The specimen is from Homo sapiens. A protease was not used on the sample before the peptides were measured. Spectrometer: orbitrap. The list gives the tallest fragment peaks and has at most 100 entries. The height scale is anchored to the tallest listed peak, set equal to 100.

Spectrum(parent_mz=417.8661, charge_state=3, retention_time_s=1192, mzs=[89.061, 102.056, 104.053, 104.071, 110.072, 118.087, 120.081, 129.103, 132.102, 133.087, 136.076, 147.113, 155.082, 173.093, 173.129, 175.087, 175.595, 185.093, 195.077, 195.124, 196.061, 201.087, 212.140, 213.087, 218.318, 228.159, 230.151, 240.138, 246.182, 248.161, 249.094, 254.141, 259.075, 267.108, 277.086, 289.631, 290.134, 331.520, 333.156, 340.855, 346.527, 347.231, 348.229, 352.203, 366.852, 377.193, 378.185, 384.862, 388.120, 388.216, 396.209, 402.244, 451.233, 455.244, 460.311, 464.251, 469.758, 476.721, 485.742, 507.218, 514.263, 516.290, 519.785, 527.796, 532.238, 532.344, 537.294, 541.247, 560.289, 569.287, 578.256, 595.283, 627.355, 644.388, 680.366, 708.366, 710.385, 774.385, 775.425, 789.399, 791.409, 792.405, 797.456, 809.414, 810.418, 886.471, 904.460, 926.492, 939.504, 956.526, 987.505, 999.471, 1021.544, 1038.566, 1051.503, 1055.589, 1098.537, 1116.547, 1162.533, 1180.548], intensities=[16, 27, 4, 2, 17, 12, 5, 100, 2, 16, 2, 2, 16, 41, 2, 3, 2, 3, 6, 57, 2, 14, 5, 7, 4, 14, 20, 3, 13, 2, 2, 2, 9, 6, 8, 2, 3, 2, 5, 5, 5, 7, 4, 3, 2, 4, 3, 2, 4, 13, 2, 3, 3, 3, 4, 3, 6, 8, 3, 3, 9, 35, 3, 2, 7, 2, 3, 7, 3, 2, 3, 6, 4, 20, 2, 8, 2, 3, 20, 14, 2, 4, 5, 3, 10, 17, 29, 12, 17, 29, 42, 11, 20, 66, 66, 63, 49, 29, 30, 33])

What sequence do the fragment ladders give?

The precursor's neutral mass is 1250.576 Da, given m/z 417.8661 and charge 3+.

For the y series, read from the C-terminus and start from water plus a proton (19.018):
y1 118.087: +99.069 = V
y3 402.244: +284.157 = a gap, perhaps Q + R
y4 516.290: +114.046 = N
y5 644.388: +128.098 = K
y6 775.425: +131.037 = M
y7 904.460: +129.035 = E
y8 1051.503: +147.043 = M(+15.99)
y9 1180.548: +129.045 = E
Whole peptide (MH+) minus the last y ion: 71.04 = A

So far the sequence reads AEM[Oxidation]EMKN[gap 284.157]V, with masses in place of the unread parts.

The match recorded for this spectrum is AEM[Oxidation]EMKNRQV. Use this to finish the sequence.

284.157: RQ, 284.160 by calculation
The whole peptide comes to 1250.575 Da, against 1250.576 measured.

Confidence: secure
Marked peaks: [(118.087, "y1"), (402.244, "y3"), (516.290, "y4"), (644.388, "y5"), (775.425, "y6"), (388.216, "y6^2"), (904.460, "y7"), (1051.503, "y8"), (1180.548, "y9"), (201.087, "b2"), (627.355, "y5-NH3"), (987.505, "y8-CH4SO"), (1116.547, "y9-CH4SO"), (1162.533, "y9-H2O"), (173.093, "a2"), (102.056, "immonium E"), (104.053, "immonium M")]